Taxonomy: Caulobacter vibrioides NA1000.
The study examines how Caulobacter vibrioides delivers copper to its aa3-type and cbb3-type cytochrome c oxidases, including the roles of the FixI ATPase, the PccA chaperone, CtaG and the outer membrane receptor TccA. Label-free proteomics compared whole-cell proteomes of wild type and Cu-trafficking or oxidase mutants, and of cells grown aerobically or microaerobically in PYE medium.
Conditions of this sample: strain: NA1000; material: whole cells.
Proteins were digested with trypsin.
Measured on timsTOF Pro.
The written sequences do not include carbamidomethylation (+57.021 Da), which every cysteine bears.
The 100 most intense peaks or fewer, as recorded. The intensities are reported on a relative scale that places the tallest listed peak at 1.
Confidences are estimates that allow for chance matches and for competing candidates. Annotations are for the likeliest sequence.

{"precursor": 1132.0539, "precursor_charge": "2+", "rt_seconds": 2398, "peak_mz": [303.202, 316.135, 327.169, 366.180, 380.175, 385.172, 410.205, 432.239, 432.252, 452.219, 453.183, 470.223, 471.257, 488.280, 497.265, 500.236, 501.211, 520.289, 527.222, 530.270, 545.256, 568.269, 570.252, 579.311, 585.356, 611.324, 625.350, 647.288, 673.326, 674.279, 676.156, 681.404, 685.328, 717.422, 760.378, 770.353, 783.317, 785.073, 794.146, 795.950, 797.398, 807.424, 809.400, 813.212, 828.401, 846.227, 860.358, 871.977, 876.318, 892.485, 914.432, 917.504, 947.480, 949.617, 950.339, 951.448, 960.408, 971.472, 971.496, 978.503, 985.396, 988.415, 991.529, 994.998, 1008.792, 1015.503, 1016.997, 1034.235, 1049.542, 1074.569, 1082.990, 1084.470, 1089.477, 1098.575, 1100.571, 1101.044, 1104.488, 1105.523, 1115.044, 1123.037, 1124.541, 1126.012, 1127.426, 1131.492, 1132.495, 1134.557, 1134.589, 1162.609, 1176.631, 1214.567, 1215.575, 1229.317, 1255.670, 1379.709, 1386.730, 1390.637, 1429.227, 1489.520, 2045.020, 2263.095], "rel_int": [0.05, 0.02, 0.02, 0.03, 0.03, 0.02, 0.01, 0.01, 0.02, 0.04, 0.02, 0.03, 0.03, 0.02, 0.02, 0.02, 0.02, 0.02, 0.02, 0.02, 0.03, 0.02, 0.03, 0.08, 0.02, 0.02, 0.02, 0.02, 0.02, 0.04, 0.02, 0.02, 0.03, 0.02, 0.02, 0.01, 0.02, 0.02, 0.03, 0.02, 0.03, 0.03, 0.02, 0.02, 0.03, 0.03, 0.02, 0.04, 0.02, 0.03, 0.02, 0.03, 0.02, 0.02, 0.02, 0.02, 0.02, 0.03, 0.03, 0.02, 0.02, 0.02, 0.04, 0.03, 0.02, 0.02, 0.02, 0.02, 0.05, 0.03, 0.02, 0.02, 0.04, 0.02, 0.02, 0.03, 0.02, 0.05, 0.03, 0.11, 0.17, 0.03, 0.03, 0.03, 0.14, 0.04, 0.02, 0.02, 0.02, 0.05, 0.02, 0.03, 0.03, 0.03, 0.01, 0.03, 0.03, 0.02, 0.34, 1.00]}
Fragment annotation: 303.202 is y3 +VGK, 432.239 is y4 +E, 579.311 is y5 +F, 807.424 is y7 +EV, 1049.542 is y9 +QN, 1162.609 is y10 +I, 2045.020 is y19, 316.135 is b3 +AM[Oxidation]P, 988.415 is b10, 1214.567 is b12 +LI, 1386.730 is y12-H2O, 527.222 is b6-H2O, 1084.470 is b11-NH3, 960.408 is a10, 1123.037 is prec-H2O++, 2263.095 is prec, 327.169 is internal PAGT, 570.252 is internal PAGTQD, 1215.575 is b12 M+1
Peptide: AM[Oxidation]PAGTQDAELIQNEVFEVGK
Match confidence: 90%
Competing matches: none in contention
Chemical formula: C97H155N25O35S; Error: +4.2 ppm; Protein match: Lysine--tRNA ligase (lysS, B8GXH3); Position in protein: 484-504; Residues the ladder does not order: A1-M2, A4-E10, Q13-N14, E15-V16, V19-K21